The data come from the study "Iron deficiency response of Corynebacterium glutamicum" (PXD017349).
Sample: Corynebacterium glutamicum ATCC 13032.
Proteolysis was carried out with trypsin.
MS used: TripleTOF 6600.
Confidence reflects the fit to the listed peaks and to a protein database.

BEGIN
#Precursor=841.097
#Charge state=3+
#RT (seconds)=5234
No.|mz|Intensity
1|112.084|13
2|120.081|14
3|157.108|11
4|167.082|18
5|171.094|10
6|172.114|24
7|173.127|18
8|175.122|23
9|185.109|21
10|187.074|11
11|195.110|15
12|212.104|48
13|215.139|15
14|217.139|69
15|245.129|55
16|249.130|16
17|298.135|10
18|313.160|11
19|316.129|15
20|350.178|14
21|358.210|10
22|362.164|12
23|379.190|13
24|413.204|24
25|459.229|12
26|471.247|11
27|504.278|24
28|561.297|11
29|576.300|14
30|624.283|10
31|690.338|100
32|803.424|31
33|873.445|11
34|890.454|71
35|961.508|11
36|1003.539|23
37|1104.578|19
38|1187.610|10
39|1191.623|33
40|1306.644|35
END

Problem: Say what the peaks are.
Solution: y(1) at 175.122; y(4) at 504.278; y(6) at 690.338; y(7) at 803.424; y(8) at 890.454; y(9) at 1003.539; y(10) at 1104.578; y(11) at 1191.623; y(12) at 1306.644; b(2) at 245.129; b(3) at 358.210; y(1)-H2O at 157.108; y(8)-NH3 at 873.445; a(2) at 217.139; int. PN at 212.104; int. IT at 215.139; int. PSID at 413.204; immonium F at 120.081

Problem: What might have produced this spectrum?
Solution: MIITFTPNPSIDSTLSLGEELSR
Estimated probability: 99%

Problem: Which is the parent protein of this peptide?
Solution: Fructose-1-phosphate kinase and related fructose-6-phosphate kinase (PfkB) (Cgl1935, Q8NP81), residues 1 to 23.

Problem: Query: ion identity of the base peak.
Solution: m/z 690.338 represents y(6), namely the last 6 residues (GEELSR), charge 1+.